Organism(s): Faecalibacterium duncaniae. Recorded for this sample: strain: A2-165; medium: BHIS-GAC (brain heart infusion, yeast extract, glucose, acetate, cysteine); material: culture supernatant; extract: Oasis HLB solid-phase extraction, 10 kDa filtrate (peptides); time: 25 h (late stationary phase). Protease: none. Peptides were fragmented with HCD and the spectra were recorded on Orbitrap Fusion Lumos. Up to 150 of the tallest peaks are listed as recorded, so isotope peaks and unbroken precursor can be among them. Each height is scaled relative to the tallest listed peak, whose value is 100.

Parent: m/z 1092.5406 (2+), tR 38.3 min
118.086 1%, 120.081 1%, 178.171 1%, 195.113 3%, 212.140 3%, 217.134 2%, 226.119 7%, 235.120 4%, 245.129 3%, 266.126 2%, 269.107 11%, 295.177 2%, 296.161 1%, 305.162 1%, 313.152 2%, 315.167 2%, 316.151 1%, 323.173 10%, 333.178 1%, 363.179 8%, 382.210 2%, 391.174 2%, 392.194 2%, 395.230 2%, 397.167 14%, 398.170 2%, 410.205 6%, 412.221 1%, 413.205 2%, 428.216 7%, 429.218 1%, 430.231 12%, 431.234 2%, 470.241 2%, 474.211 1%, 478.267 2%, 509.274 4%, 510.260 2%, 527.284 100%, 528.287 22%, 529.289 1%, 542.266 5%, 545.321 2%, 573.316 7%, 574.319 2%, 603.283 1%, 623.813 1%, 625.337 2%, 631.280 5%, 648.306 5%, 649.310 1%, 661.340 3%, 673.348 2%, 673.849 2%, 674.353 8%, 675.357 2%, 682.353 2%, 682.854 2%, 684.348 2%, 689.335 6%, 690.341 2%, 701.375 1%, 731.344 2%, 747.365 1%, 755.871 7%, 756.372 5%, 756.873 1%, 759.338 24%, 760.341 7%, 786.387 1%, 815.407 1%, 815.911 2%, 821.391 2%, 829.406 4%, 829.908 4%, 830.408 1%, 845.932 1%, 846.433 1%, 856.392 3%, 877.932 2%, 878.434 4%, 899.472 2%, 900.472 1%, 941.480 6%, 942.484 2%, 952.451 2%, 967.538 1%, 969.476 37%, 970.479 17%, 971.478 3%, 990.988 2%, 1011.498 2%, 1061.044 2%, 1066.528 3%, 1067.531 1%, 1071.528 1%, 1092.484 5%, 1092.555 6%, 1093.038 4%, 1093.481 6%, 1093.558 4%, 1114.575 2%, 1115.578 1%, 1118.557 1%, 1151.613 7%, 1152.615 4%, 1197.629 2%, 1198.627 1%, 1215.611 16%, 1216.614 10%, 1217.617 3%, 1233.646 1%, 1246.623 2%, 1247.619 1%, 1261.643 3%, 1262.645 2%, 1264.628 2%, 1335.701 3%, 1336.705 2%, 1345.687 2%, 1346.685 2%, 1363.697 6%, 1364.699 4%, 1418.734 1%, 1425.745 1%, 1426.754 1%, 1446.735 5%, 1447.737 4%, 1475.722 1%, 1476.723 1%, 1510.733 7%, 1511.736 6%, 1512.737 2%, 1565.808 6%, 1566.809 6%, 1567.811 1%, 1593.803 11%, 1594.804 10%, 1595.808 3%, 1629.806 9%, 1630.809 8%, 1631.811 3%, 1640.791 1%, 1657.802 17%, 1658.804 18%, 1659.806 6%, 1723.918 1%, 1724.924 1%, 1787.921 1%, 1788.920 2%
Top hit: MHQPHQPLPPTVM[+15.9949]FPPQSV (prob. 0.99)
PTMs: oxidation on M13; Chemical formula: C99H150N26O26S2; Share of listed intensity explained: 84%; Backbone bonds with an ion: 15 of 18; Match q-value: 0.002; Organism: Bos taurus; Precursor neutral mass: 2183.067 Da
Peak assignments:
y1+	118.086
F immonium	120.081
PP internal	195.113
FP-CO internal	217.134
QP internal	226.119
PH internal	235.120
FP internal	245.129
HQ internal	266.126
b2+	269.107
PPT internal	296.161
PQS internal	313.152
y3-H2O+	315.167
y3-NH3+	316.151
PPQ internal	323.173
y3+	333.178
HQP internal	363.179
PPTV internal	395.230
b3+	397.167
b3+ M+1	398.170
PPQS internal	410.205
y4-H2O+	412.221
y4-NH3+	413.205
y4+	430.231
y4+ M+1	431.234
FPPQ internal	470.241
y5-H2O+	509.274
y5-NH3+	510.260
y5+	527.284
y5+ M+1	528.287
y5+ M+2	529.289
PPTVM[+15.9949] internal	542.266
PHQPL internal	573.316
PHQPL internal M+1	574.319
a5+	603.283
b11-H2O++	623.813
b5+	631.280
b12-H2O++	673.348
b12-H2O++ M+1	673.849
y6+	674.353
y6+ M+1	675.357
b12++	682.353
b12++ M+1	682.854
PPTVM[+15.9949]F internal	689.335
PPTVM[+15.9949]F internal M+1	690.341
a6+	731.344
b13-NH3++	747.365
b13++	755.871
b13++ M+1	756.372
b13++ M+2	756.873
b6+	759.338
b6+ M+1	760.341
y7+	821.391
b14++	829.406
b14++ M+1	829.908
b14++ M+2	830.408
y15++	845.932
y15++ M+1	846.433
b7+	856.392
b15++	877.932
b15++ M+1	878.434
a8+	941.480
a8+ M+1	942.484
b8-NH3+	952.451
b8+	969.476
b8+ M+1	970.479
b8+ M+2	971.478
b9+	1066.528
b9+ M+1	1067.531
y10+	1118.557
y11-CH4SO+	1151.613
y11-CH4SO+ M+1	1152.615
y11+	1215.611
y11+ M+1	1216.614
y11+ M+2	1217.617
b11-H2O+	1246.623
b11-H2O+ M+1	1247.619
b11+	1264.628
a12+	1335.701
a12+ M+1	1336.705
b12-H2O+	1345.687
b12-H2O+ M+1	1346.685
b12+	1363.697
b12+ M+1	1364.699
y13+	1425.745
y13+ M+1	1426.754
b13-CH4SO+	1446.735
b13-CH4SO+ M+1	1447.737
b13+	1510.733
b13+ M+1	1511.736
b13+ M+2	1512.737
b14-CH4SO+	1593.803
b14-CH4SO+ M+1	1594.804
b14-CH4SO+ M+2	1595.808
a14+	1629.806
a14+ M+1	1630.809
a14+ M+2	1631.811
b14-NH3+	1640.791
b14+	1657.802
b14+ M+1	1658.804
b14+ M+2	1659.806
y16-CH4SO+	1723.918
y16-CH4SO+ M+1	1724.924
y16+	1787.921
y16+ M+1	1788.920